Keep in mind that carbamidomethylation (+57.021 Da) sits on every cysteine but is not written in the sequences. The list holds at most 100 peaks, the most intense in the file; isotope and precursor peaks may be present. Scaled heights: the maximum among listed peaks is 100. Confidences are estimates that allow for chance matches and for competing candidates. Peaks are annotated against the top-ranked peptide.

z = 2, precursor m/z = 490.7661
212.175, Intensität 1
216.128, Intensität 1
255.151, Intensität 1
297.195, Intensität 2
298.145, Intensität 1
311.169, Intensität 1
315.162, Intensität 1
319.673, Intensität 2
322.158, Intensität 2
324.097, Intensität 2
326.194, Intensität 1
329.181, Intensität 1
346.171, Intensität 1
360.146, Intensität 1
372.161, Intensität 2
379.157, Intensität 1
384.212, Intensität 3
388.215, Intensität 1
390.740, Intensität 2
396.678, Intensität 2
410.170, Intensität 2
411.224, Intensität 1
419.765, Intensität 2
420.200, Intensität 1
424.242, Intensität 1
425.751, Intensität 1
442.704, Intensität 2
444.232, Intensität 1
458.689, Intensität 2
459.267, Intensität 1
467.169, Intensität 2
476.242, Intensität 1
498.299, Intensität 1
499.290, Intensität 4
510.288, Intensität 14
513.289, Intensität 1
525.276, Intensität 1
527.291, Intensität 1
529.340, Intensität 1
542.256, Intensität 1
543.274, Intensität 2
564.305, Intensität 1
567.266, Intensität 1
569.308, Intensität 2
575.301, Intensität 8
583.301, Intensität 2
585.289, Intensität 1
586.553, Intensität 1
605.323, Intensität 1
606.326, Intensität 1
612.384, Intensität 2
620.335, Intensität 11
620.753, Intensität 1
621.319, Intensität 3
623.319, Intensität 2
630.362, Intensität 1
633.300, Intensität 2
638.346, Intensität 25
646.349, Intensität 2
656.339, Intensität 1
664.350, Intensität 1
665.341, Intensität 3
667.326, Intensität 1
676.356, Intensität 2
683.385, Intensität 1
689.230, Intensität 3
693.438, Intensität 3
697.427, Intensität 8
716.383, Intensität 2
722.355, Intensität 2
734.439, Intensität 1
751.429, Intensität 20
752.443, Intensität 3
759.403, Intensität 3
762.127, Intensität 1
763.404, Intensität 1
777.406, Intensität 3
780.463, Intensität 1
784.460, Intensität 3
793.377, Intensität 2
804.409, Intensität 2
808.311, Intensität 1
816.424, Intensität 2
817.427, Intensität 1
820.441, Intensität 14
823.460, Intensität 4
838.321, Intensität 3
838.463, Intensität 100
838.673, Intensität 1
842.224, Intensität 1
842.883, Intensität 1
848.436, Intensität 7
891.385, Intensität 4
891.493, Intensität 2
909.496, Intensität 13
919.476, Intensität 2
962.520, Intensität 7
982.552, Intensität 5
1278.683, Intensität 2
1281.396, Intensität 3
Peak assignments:
311.17 int(SLQ-H2O)
319.67 y5 2+
329.18 int(SLQ)
379.16 int(QYS)
411.22 y7-NH3 2+
510.29 y4
620.34 y5-H2O
621.32 y5-NH3
638.35 y5
751.43 y6
816.42 b8-H2O
817.43 b8-H2O M+1
838.46 y7
891.49 y8-H2O
909.50 y8
Leading candidate: AASLQYSLK (very strong)
Modified residues: none; Elemental formula: C44H73N11O14; Calculated monoisotopic mass: 979.5338 Da; Share of listed intensity explained: 52%; Backbone bonds with an ion: 5 of 8; Protein: Tetratricopeptide SHNi-TPR domain-containing protein (PDIGIT_LOCUS8553, A0A9W4UIH1); Organism: Periconia digitata; Neutral mass: 979.518 Da; Residues whose order the peaks leave open: Y6-K9

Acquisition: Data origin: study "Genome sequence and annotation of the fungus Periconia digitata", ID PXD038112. Organism(s): Periconia digitata. Recorded for this sample: strain: Y3 (CNCM I-4278); material: mycelium. The proteins underwent trypsin digestion. The instrument in this experiment was timsTOF Pro.